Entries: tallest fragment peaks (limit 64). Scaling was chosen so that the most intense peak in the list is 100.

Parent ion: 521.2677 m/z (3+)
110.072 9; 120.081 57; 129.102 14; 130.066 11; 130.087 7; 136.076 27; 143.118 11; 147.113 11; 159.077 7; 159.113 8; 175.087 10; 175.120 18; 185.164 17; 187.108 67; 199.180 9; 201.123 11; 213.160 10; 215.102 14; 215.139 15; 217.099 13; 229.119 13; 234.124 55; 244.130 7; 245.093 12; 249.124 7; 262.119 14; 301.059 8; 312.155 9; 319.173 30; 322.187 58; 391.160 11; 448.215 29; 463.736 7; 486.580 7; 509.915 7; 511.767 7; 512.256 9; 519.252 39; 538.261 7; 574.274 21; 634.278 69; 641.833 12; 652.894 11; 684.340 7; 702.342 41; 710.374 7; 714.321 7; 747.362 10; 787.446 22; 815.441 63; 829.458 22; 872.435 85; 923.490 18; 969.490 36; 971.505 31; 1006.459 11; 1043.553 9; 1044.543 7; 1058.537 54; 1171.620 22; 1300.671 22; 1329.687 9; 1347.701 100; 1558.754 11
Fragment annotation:
m/z 175.120: y1
m/z 319.173: y3
m/z 448.215: y4
m/z 519.252: y5
m/z 634.278: y6
m/z 747.362: y7
m/z 1347.701: y12
m/z 215.102: b2
m/z 815.441: b7
m/z 1043.553: b9
m/z 1329.687: y12-H2O
m/z 684.340: b6-H2O
m/z 187.108: a2
m/z 787.446: a7
m/z 120.081: imm. F
Suggested sequence: DVFRPSLLDAESGR
Estimated probability: 0.90
Modified residues: none
Molecular formula: C67H108N20O23
Monoisotopic mass: 1560.7896 Da
Error: -5.3 ppm
Share of listed intensity explained: 39%
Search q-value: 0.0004

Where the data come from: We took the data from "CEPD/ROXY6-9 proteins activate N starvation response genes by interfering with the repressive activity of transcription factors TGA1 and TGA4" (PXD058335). The biological source of the sample is Arabidopsis thaliana. The sample: strain: Col-0; material: root; treatment: biotin 150 µM, 1 h; extract: streptavidin pull-down of biotinylated proteins. Digestion enzyme: trypsin. Instrument of acquisition: Q Exactive HF. Processing: isotope clusters collapsed and converted to charge 1; other peaks left as measured.